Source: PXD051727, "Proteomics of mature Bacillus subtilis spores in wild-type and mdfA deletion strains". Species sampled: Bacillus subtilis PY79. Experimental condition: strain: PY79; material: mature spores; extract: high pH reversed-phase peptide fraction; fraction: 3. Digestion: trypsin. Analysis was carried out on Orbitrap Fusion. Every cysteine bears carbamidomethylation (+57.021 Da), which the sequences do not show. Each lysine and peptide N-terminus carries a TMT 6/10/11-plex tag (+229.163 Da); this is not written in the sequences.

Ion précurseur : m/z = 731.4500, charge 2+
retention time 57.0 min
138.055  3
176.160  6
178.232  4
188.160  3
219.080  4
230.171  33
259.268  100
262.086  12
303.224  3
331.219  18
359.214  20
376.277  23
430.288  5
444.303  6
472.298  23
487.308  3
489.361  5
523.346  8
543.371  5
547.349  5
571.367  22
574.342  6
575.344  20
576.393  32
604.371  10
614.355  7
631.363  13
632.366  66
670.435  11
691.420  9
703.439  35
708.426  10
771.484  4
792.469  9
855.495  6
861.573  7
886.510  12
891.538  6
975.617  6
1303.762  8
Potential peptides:
#1 ELVVTN[Deamidated]SIK	99%
Formula: C60[13C]8H118N12[15N]2O20
Calculated mass: 1460.8856 Da
Backbone bonds with an ion: 8 of 8
Precursor neutral mass: 1460.885 Da
Residues whose order the peaks leave open: none
Interpreted peaks:
138.055  3 <unknown>
176.160  6 <unknown>
178.232  4 <unknown>
188.160  3 <unknown>
219.080  4 <unknown>
230.171  33 <tag ion>
259.268  100 <unknown>
262.086  12 <unknown>
303.224  3 <unknown>
331.219  18 <a1>
359.214  20 <b1>
376.277  23 <y1>
430.288  5 <unknown>
444.303  6 <a2>
472.298  23 <b2>
487.308  3 <unknown>
489.361  5 <y2>
523.346  8 <unknown>
543.371  5 <a3>
547.349  5 <unknown>
571.367  22 <b3>
574.342  6 <unknown>
575.344  20 <unknown>
576.393  32 <y3>
604.371  10 <unknown>
614.355  7 <unknown>
631.363  13 <unknown>
632.366  66 <unknown>
670.435  11 <b4>
691.420  9 <y4>
703.439  35 <unknown>
708.426  10 <unknown>
771.484  4 <b5>
792.469  9 <y5>
855.495  6 <unknown>
861.573  7 <unknown>
886.510  12 <b6>
891.538  6 <y6>
975.617  6 <unknown>
1303.762  8 <unknown>